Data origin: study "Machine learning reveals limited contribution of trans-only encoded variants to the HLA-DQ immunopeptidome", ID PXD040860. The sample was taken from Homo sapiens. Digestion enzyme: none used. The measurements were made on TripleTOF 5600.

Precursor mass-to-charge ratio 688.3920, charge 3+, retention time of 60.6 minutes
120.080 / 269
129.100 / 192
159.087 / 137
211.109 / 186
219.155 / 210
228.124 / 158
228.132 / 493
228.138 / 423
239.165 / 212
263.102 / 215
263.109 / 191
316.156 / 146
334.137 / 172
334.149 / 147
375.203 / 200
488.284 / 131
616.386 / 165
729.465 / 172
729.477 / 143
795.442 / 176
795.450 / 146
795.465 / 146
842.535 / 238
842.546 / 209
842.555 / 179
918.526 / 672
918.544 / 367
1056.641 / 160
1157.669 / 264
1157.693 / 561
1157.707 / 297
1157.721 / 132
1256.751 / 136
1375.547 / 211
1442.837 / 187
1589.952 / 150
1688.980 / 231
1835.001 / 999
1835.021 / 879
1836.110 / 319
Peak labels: 488.284 y4 | 616.386 y5 +K | 729.465 y6 +I | 842.546 y7 +I | 1056.641 y9 +DV | 1157.693 y10 +T | 1256.751 y11 +V | 1442.837 y13 +DA | 795.450 y14++ +F | 1688.980 y15 +V | 918.526 y16++ +F | 228.132 b2 +VQ | 375.203 b3 +F | 211.109 b2-NH3 | 120.080 imm F
Assignment: VQFVFDAVTDVIIKNNLK (prob. 0.99)
Mods: none
Formula: C96H155N23O27
Calculated monoisotopic mass: 2062.1463 Da
Stretches of unproven order: V1-Q2, D6-A7, D10-V11, N15-K18